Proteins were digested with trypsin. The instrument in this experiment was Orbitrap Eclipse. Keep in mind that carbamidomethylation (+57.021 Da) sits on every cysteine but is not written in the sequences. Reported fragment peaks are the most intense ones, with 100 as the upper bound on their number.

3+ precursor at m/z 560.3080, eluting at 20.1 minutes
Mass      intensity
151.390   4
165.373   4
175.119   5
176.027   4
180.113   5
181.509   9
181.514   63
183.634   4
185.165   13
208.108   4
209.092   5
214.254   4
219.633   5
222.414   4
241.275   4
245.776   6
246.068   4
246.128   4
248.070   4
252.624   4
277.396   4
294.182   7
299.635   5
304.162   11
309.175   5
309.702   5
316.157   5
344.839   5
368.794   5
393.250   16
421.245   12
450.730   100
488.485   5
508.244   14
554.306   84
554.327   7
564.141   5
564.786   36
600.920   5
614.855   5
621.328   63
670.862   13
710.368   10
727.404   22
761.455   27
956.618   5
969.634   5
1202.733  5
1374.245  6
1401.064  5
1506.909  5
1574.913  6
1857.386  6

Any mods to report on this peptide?
No, none.

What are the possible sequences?
QPLVLLDVRPDEER (confidence 99%)

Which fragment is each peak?
y1 (175.119) | y2 (304.162) | y7++ (450.730) | y8++ (508.244) | y9++ (564.786) | y10++ (621.328) | y11++ (670.862) | y12++ (727.404) | b2-H2O (208.108) | b2-NH3 (209.092) | b4-NH3 (421.245) | b7-H2O (761.455) | b11-H2O++ (614.855) | prec-H2O+++ (554.306)

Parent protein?
Uncharacterized protein (CHLRE_17g718750v5, A0A2K3CQ70), residues 532 to 545.

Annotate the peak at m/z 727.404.
At m/z 727.404 the ion is y12++, which denotes the last 12 residues (LVLLDVRPDEER), charge 2+.

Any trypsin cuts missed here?
None present.